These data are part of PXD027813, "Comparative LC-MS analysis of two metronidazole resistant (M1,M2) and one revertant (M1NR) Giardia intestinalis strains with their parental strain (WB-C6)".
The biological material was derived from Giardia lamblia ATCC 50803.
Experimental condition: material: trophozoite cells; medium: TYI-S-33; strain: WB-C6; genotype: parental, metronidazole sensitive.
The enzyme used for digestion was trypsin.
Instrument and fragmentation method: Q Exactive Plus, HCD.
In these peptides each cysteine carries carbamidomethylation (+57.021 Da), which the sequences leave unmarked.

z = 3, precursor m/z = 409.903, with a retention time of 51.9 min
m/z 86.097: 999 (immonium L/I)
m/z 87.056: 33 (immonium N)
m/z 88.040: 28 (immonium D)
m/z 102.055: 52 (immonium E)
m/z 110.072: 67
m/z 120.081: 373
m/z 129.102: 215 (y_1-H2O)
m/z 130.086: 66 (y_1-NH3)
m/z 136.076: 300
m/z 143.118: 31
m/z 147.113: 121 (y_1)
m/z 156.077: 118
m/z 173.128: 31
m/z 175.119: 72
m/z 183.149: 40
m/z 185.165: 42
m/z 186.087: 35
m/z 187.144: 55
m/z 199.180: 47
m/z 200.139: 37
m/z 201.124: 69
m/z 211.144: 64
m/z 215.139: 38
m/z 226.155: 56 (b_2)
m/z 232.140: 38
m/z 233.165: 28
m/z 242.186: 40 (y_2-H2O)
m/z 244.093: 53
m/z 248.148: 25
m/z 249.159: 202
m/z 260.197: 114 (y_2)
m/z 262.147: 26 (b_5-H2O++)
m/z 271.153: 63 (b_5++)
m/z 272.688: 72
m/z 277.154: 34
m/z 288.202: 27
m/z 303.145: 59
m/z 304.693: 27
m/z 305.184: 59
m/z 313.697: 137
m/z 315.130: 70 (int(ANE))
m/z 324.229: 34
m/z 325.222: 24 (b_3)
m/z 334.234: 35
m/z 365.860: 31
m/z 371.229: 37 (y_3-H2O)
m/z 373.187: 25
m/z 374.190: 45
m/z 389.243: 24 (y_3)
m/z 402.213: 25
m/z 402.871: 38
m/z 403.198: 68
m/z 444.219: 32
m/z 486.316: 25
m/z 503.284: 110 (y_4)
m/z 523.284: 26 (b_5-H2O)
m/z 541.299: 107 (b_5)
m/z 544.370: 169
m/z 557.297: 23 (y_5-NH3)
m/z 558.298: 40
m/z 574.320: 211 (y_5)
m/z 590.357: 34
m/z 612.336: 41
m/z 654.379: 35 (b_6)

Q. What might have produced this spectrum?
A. PKVTDIANELK (high, 99%)

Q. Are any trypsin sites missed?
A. It contains 1, located after K2.

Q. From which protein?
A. Giardin subunit alpha-1 (P17063, Giardia intestinalis), residues 2 to 12; the same sequence is also encoded elsewhere (other genes: 22).

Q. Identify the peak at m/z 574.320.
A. What appears at m/z 574.320 is y_5, namely the last 5 residues (ANELK), charge 1+.